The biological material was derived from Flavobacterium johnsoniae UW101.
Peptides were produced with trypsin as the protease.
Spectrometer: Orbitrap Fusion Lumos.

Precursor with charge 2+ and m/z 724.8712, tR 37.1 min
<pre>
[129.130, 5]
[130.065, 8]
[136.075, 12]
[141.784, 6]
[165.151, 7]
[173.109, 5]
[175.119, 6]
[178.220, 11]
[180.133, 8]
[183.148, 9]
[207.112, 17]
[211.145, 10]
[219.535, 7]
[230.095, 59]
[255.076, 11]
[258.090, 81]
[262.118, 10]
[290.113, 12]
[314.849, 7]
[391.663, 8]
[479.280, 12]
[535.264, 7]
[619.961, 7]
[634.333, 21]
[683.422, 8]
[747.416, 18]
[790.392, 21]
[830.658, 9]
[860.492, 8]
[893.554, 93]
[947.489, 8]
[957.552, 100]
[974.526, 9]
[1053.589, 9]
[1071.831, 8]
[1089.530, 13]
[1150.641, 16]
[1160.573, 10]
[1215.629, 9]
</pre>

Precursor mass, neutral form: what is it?
The value is 1447.728 Da, the product of (m/z − 1.00728) and 2.

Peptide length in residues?
Number of residues: 12.

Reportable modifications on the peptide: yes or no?
Yes; carbamidomethylation on C4 and oxidation on M10.

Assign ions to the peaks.
- y1 +R, 175.119
- y4 +NM[+15.9949]V, 535.264
- y5 +V, 634.333
- y6 +L, 747.416
- y7 +L, 860.492
- y8 +P, 957.552
- y8++, 479.280
- y6-CH4SO, 683.422
- y8-CH4SO, 893.554
- y9-CH4SO, 1053.589
- y10-CH4SO, 1150.641
- a2, 207.112
- imm Y, 136.075

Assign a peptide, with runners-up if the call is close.
YAPC[+57.0215]PLLVNM[+15.9949]VR
Confidence: 0.99
Other contenders: n/a

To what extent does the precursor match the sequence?
The error is -2.6 ppm, given a calculated m/z of 724.8731.

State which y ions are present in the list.
y1, y4, y5, y6, y7 and y8.

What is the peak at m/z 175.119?
Assignment for m/z 175.119: y1, i.e. the last residue (R), charge 1+.

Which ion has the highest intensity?
The m/z 957.552 peak is y8, meaning the last 8 residues (PLLVNMVR), charge 1+.